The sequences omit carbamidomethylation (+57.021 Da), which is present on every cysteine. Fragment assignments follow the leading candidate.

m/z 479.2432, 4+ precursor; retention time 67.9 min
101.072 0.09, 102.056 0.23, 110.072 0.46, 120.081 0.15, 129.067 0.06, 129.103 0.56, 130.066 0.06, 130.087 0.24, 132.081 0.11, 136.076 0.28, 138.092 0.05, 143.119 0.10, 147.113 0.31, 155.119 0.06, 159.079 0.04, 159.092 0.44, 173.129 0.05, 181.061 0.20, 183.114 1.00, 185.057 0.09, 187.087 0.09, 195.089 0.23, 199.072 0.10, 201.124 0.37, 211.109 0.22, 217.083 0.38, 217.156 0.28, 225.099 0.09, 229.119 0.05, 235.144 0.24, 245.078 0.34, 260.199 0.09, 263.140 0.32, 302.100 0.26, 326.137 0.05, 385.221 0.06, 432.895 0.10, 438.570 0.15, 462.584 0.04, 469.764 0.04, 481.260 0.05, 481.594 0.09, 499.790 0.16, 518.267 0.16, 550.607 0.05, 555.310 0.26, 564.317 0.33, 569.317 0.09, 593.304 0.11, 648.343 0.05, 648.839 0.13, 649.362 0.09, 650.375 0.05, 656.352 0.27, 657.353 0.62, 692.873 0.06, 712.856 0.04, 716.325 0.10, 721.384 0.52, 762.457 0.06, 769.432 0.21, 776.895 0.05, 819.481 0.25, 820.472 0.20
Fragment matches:
101.072: internal-GA-CO
102.056: a1
110.072: immonium H
129.067: internal-GA
129.103: y1-H2O
130.087: y1-NH3
147.113: y1
159.092: immonium W
201.124: a2
211.109: b2-H2O
217.083: internal-DE-CO
225.099: internal-SH
229.119: b2
245.078: internal-DE
302.100: internal-DEG
326.137: b3-H2O
385.221: y6^2+
438.570: y10^3+
481.260: y12^3+
481.594: y12^3+ isotope
499.790: y8^2+
555.310: y9-H2O^2+
564.317: y9^2+
569.317: y4
648.343: y10-H2O^2+
648.839: y10-NH3^2+
656.352: y5
657.353: y10^2+
692.873: y11^2+
721.384: y12^2+
769.432: y6
776.895: y13-H2O^2+
Top candidate: EVDEGAWETKISHREK
Conf.: firm
Precursor mass error: +8.2 ppm
Matched intensity: 60%
Cleavages seen: 10 of 15
Stretches of unproven order: E1-V2, D3-E4, T9-K10, H13-E15

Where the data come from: Species: Homo sapiens. Conditions of this sample: method: Q Exactive, LC-MS/MS. Proteolytic enzyme: trypsin. Fragmentation = HCD.